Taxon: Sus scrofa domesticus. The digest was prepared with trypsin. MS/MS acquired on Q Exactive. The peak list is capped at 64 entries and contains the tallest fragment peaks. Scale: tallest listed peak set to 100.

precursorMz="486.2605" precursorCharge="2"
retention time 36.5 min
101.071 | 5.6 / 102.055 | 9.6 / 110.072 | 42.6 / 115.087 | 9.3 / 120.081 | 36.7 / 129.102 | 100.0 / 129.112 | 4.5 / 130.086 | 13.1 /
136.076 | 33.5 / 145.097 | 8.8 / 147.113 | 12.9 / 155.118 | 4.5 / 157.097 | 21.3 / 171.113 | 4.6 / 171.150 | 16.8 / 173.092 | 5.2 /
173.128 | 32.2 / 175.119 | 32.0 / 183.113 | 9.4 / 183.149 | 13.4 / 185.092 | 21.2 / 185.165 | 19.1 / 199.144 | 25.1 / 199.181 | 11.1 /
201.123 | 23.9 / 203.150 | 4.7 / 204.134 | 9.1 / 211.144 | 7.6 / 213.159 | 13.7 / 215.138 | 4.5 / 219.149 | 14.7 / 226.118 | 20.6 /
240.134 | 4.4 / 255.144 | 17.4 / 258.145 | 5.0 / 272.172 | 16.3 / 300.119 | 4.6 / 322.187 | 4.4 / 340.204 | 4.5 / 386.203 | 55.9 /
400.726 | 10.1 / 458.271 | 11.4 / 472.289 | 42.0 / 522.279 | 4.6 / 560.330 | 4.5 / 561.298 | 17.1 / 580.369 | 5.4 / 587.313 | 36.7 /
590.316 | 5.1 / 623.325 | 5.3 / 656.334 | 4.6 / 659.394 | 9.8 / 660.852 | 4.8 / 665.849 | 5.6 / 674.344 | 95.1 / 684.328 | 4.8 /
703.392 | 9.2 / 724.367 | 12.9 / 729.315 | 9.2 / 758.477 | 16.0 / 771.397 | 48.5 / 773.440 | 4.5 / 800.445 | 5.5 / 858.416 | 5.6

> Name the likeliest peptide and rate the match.
LSPSDSLPR (99%)

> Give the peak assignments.
175.119 y1 +R, 272.172 y2 +P, 472.289 y4 +SL, 587.313 y5 +D, 674.344 y6 +S, 771.397 y7 +P, 386.203 y7++, 201.123 b2 +LS, 255.144 y2-NH3, 656.334 y6-H2O, 183.113 b2-H2O, 173.128 a2, 300.119 int(PSD), 129.112 imm(R)

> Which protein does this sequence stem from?
2',3'-cyclic-nucleotide 3'-phosphodiesterase (CNP, A0A4X1U7M1), residues 317 to 325; the same sequence is also encoded elsewhere (other genes: 4).

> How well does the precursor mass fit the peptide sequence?
Calc. m/z 486.2615, error -2.0 ppm.